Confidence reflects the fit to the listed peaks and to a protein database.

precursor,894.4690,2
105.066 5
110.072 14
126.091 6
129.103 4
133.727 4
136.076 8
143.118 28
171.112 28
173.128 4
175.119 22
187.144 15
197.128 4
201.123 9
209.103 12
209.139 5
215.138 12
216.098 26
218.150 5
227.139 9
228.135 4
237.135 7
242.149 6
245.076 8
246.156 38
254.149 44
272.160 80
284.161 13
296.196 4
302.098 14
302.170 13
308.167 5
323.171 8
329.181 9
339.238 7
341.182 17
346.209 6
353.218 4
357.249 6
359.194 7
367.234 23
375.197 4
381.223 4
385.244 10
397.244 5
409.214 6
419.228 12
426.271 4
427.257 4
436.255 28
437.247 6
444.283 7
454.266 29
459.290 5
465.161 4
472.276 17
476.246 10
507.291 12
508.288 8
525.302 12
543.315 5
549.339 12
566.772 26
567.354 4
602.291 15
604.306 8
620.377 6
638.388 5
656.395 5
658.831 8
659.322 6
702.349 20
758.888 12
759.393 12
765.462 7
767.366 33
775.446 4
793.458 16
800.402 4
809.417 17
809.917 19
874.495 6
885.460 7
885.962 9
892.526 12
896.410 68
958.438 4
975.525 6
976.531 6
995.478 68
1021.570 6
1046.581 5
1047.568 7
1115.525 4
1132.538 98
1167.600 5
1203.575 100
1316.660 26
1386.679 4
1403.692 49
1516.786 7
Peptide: GITISIAHVEYQTEAR (very strong, 99%)
Formula: C78H126N22O26
Calculated monoisotopic mass: 1786.9214 Da
Precursor mass error: +1.2 ppm
Intensity explained: 77%
Bonds covered: 14 of 15
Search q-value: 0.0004
Neutral mass: 1786.923 Da
Stretches of unproven order: G1-I2
Fragment annotation: 110.072 H immonium, 136.076 Y immonium, 143.118 a2, 171.112 b2, 173.128 internal-IS-CO, 175.119 y1, 187.144 internal-IT-CO, 197.128 internal-IT-H2O, 201.123 internal-IS, 209.103 internal-AH, 209.139 internal-HV-CO, 215.138 internal-IT, 237.135 internal-HV, 246.156 y2, 254.149 b3-H2O, 272.160 b3, 284.161 internal-TIS-H2O, 302.170 internal-TIS, 357.249 a4, 367.234 b4-H2O, 375.197 y3, 385.244 b4, 444.283 a5, 454.266 b5-H2O, 472.276 b5, 476.246 y4, 566.772 y9 2+, 567.354 b6-H2O, 602.291 y10 2+, 604.306 y5, 638.388 b7-H2O, 656.395 b7, 658.831 y11 2+, 702.349 y12 2+, 758.888 y13 2+, 759.393 y13 2+ isotope, 765.462 a8, 767.366 y6, 775.446 b8-H2O, 793.458 b8, 800.402 y14-H2O 2+, 809.417 y14 2+, 809.917 y14 2+ isotope, 885.460 parent-H2O 2+, 885.962 parent-NH3 2+, 892.526 b9, 896.410 y7, 995.478 y8, 1021.570 b10, 1132.538 y9, 1203.575 y10, 1316.660 y11, 1403.692 y12, 1516.786 y13

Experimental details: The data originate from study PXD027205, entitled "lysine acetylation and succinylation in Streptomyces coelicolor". The specimen is from Streptomyces coelicolor. Sample conditions: strain: M145; material: mycelium cells; medium: TSB with 50 mM glucose; time: log phase, 2 days. Enzyme: trypsin. Run on Q Exactive HF-X, fragmented with HCD.